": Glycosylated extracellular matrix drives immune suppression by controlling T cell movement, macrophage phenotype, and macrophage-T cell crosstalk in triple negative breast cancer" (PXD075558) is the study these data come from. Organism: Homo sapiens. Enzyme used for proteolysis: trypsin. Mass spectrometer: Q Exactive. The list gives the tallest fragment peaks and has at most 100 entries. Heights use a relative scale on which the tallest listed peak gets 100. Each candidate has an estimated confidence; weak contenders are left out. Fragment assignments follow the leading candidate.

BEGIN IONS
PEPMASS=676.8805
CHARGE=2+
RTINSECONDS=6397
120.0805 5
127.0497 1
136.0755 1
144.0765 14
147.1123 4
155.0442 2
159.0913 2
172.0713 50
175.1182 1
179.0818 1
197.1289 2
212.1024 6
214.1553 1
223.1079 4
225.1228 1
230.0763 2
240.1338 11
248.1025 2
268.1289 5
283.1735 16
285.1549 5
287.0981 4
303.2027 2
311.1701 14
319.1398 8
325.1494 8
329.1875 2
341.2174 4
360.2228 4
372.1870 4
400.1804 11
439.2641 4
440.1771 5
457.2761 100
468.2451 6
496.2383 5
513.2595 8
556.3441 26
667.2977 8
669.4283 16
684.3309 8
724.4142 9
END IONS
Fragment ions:
- y1, 147.1123
- y3, 303.2027
- y4, 360.2228
- y5, 457.2761
- y6, 556.3441
- y7, 669.4283
- b1, 172.0713
- b2, 285.1549
- b6, 684.3309
- b2-NH3, 268.1289
- b3-NH3, 325.1494
- b4-NH3, 440.1771
- b6-NH3, 667.2977
- a1, 144.0765
- internal VP, 197.1289
- internal PGG, 212.1024
- internal DN, 230.0763
- internal GDN, 287.0981
- internal VPGG, 311.1701
- internal NLI, 341.2174
- internal IGDN, 400.1804
Best hit: (carb)-QIGDNLIVPGGVK
Est. probability: 85%
Could also be: anything else - 15%
Precursor mass error: +0.4 ppm
Share of listed intensity explained: 76%
Bond coverage: 8 of 12
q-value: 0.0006
Organism: Homo sapiens
Precursor neutral mass: 1351.746 Da
Residues the ladder does not order: G3-L6, G11-V12